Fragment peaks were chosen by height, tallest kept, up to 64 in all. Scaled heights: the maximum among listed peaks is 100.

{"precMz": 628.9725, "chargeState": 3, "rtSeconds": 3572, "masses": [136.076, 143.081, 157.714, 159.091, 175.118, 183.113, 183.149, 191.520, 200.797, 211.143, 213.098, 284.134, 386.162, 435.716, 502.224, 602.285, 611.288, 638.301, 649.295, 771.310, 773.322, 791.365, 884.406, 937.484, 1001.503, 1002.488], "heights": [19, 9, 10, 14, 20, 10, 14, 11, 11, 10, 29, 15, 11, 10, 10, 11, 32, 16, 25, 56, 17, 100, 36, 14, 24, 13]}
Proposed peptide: AAFKGDSGGPLLC[Carbamidomethyl]NNVAHG
Chance of being right: 0.90
Other contenders: -
Backbone bonds with an ion: 7 of 18
Protein match: Cathepsin G (CTSG, P08311)
Position in protein: 195-213
Species: Homo sapiens
Stretches of unproven order: F3-G9, P10-L11, N14-V16, H18-G19
Ions assigned: 143.081 (b(2)) | 183.149 (int(PL-CO)) | 211.143 (int(PL)) | 213.098 (y(2)) | 284.134 (y(3)) | 386.162 (y(7)^2+) | 611.288 (y(6)) | 771.310 (y(7)) | 791.365 (b(9)) | 884.406 (y(8)) | 1001.503 (b(11))

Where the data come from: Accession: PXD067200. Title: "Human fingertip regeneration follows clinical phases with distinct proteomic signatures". The sample originates from Homo sapiens. Sample conditions: material: wound fluid; clinical group: fingertip amputation wound; treatment: silicone finger cap. The protease here was trypsin. The peptides were measured on Q Exactive HF.